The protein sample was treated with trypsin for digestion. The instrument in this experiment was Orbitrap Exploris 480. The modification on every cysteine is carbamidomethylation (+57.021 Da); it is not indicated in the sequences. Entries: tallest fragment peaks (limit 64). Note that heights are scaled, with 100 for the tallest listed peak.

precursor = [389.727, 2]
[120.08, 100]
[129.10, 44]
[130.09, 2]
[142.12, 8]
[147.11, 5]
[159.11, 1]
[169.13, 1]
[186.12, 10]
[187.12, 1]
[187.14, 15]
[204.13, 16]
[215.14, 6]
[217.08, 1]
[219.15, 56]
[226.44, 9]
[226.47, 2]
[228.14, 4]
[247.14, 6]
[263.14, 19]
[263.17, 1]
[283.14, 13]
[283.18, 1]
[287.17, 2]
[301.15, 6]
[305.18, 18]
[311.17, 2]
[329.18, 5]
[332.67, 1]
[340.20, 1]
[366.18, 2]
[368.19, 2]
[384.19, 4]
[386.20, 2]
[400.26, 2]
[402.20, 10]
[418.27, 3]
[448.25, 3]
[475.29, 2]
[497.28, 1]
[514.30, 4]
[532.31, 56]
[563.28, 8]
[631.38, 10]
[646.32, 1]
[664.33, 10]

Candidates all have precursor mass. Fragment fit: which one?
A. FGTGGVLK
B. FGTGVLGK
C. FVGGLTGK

FVGGLTGK, option C.

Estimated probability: 0.99
Peaks accounted for: 120.08 (imm(F)) | 532.31 (y6) | 219.15 (a2) | 129.10 (y1-H2O) | 305.18 (y3) | 204.13 (y2) | 187.14 (int LT-CO) | 631.38 (y7) | 186.12 (y2-H2O) | 247.14 (b2) | 215.14 (int LT) | 329.18 (int GGLT) | 147.11 (y1) | 228.14 (int GGL) | 514.30 (y6-H2O) | 418.27 (y4) | 130.09 (y1-NH3) | 475.29 (y5) | 287.17 (y3-H2O) | 400.26 (y4-H2O)